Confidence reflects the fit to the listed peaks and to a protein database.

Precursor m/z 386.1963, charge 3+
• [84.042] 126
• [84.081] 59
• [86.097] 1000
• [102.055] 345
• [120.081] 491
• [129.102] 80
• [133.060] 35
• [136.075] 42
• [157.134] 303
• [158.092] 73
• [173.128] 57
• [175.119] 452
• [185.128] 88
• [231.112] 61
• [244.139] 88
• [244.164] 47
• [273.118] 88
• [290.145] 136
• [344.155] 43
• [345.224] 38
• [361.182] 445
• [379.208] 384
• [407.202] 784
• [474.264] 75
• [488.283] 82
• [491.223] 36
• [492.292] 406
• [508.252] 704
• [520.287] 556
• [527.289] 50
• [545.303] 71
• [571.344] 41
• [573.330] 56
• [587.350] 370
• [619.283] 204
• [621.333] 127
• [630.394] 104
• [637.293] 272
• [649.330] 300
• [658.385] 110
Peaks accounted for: [(86.10, "immonium L/I"), (102.06, "immonium E"), (120.08, "immonium F"), (136.08, "immonium Y"), (158.09, "y1-NH3+"), (175.12, "y1+"), (244.14, "b2+"), (273.12, "y2-NH3+"), (290.15, "y2+"), (344.16, "y3-NH3+"), (361.18, "y3+"), (379.21, "a3+"), (407.20, "b3+"), (491.22, "y4-NH3+"), (492.29, "a4+"), (508.25, "y4+"), (520.29, "b4+"), (619.28, "y5-H2O+"), (621.33, "a5+"), (637.29, "y5+"), (649.33, "b5+")]
Candidate sequences:
1. RSYIEFADR | 99%
Modifications: none | Mass error: -0.2 ppm | Matched intensity: 79% | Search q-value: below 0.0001 | From protein: Rhodanese domain-containing protein (SMACR_02292, A0A8S8ZIZ9) | Taxon: Sordaria macrospora | Neutral mass: 1155.567 Da

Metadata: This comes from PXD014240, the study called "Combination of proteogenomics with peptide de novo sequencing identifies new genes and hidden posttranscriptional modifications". Origin (species): Sordaria macrospora. The protein sample was treated with trypsin for digestion.